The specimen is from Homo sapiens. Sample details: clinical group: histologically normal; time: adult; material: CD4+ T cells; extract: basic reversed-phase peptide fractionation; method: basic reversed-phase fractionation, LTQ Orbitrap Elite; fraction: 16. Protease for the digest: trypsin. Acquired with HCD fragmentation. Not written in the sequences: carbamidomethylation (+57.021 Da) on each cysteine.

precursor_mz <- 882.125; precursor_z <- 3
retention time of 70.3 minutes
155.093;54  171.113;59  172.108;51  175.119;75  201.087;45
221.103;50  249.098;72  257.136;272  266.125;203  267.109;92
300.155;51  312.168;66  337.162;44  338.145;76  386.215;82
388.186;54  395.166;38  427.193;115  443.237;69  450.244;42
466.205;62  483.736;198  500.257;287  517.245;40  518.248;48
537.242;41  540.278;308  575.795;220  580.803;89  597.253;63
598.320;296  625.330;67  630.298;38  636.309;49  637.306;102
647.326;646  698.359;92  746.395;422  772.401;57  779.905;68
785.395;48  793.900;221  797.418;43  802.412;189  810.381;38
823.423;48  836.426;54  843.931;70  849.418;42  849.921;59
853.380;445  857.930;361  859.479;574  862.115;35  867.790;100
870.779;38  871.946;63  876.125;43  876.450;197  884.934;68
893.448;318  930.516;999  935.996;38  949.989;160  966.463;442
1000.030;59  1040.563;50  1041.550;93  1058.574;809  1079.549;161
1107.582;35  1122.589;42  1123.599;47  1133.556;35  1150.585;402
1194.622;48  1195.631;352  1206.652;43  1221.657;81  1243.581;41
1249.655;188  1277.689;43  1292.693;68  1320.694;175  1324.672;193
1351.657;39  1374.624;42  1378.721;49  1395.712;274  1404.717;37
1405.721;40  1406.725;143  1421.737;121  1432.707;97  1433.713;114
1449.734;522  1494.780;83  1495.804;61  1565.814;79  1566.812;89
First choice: [Carbamyl]-GRPGPETDLLAVAEHQALVFGGGPGR
Reliability: 99%
Modified residues: carbamylation on the N-terminus | Chemical formula: C115H182N36O36 | Share of listed intensity explained: 86% | Bond coverage: 18 of 25 | Species: Homo sapiens | Neutral mass: 2643.353 Da | Residues whose order the peaks leave open: G1-R2, P3-E6, T7-D8, G23-G25
Marked peaks: {"internal-AV": 171.11, "y1": 175.12, "internal-AE": 201.09, "internal-EH-H2O": 249.10, "b2": 257.14, "internal-HQ": 266.13, "internal-EH": 267.11, "internal-VAE": 300.16, "y3-NH3": 312.17, "b3-NH3": 337.16, "internal-AEH": 338.15, "y4": 386.22, "internal-EHQ": 395.17, "b8++": 427.19, "y5": 443.24, "internal-HQAL": 450.24, "internal-AEHQ": 466.21, "b9++": 483.74, "y6": 500.26, "b10++": 540.28, "b11++": 575.80, "internal-PGPETD": 597.25, "y12++": 598.32, "b12++": 625.33, "y7-NH3": 630.30, "b6": 637.31, "y7": 647.33, "y14++": 698.36, "y8": 746.40, "b15++": 793.90, "b16-NH3++": 849.42, "b16-NH3++ iso1": 849.92, "b8": 853.38, "b16++": 857.93, "y9": 859.48, "parent-H2O+++": 876.13, "parent-NH3+++": 876.45, "b17-NH3++": 884.93, "b17++": 893.45, "y10": 930.52, "b18++": 949.99, "b9": 966.46, "y11-NH3": 1041.55, "y11": 1058.57, "b10": 1079.55, "a11": 1122.59, "a11 iso1": 1123.60, "b11-NH3": 1133.56, "b11": 1150.59, "y24++": 1194.62, "y12": 1195.63, "a12": 1221.66, "b12": 1249.66, "a13": 1292.69, "b13": 1320.69, "y13": 1324.67, "y14": 1395.71, "a14": 1421.74, "b14-NH3": 1432.71, "b14-NH3 iso1": 1433.71, "b14": 1449.73, "y15": 1494.78, "y16": 1565.81, "y16 iso1": 1566.81}